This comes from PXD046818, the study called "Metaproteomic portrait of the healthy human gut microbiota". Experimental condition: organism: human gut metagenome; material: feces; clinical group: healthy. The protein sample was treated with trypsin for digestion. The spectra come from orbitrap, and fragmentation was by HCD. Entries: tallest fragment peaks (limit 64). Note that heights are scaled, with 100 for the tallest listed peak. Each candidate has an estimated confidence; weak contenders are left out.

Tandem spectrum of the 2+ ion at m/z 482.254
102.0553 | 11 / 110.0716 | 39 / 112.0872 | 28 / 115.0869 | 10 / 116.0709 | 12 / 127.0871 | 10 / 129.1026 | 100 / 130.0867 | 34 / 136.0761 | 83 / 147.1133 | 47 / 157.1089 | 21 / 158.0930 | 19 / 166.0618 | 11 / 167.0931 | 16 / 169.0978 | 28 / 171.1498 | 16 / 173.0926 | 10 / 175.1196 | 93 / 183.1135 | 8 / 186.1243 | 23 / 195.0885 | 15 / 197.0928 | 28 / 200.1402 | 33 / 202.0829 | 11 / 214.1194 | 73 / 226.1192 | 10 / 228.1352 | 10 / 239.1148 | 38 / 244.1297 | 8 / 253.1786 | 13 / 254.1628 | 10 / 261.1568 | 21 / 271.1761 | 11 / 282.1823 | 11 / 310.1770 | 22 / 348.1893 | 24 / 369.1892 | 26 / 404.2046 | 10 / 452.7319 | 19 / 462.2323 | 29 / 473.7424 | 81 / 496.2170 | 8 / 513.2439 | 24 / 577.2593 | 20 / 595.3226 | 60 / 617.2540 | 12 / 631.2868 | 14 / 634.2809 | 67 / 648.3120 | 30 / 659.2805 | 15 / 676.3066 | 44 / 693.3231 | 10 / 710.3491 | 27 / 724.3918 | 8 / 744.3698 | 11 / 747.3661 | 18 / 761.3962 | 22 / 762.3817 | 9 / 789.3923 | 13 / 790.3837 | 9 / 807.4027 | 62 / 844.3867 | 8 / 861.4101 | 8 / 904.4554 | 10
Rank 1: RPDGSYIR 99%
Molecular formula: C41H66N14O13
Theoretical neutral mass: 962.4934 Da
Intensity explained: 43%
Backbone bonds with an ion: 6 of 7
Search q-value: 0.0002
Precursor neutral mass: 962.493 Da
Residues the ladder does not order: G4-S5
Identified fragments: 112.09 (imm(R-NH3)), 136.08 (imm(Y)), 157.11 (y1-H2O), 158.09 (y1-NH3), 175.12 (y1), 254.16 (b2), 271.18 (y2-NH3), 369.19 (b3), 404.20 (y7²⁺), 473.74 (precursor-NH3²⁺), 496.22 (b5-NH3), 513.24 (b5), 595.32 (y5), 648.31 (a6), 659.28 (b6-NH3), 676.31 (b6), 693.32 (y6-NH3), 710.35 (y6), 761.40 (a7), 789.39 (b7), 790.38 (y7-NH3), 807.40 (y7)